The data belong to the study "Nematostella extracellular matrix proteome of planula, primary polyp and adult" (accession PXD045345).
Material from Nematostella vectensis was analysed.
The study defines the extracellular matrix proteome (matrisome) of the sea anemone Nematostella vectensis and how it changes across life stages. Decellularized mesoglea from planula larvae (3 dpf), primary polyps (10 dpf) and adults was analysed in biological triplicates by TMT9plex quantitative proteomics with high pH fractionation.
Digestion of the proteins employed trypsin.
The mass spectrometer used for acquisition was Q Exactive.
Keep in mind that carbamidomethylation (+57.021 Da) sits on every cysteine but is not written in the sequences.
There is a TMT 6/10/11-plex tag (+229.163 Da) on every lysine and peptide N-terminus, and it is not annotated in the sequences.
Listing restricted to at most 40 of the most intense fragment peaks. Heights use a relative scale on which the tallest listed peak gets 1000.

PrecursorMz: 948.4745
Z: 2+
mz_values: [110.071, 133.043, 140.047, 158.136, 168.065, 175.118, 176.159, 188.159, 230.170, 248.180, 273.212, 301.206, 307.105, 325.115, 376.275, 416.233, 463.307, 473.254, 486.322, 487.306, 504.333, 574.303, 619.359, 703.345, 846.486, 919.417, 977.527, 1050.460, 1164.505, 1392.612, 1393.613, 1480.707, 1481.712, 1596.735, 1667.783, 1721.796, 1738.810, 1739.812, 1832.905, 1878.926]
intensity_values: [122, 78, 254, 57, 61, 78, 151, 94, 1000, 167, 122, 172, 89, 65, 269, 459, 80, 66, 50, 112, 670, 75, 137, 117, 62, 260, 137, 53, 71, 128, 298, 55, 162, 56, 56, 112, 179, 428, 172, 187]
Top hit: ADGTETDMNLDQK - 99%
Chemical formula: C72[13C]8H132N18[15N]2O30S
Theoretical neutral mass: 1894.9348 Da
Matched intensity: 58%
Backbone bonds with an ion: 11 of 12
Neutral mass: 1894.934 Da
Residues whose order the peaks leave open: T6-D7
Annotated peaks: intact tag 230.170 | a1 273.212 | b1 301.206 | y1 376.275 | b2 416.233 | b3 473.254 | y2-H2O 486.322 | y2-NH3 487.306 | y2 504.333 | b4 574.303 | y3 619.359 | b5 703.345 | y5 846.486 | b7 919.417 | y6 977.527 | b8 1050.460 | b9 1164.505 | b11 1392.612 | y11 1480.707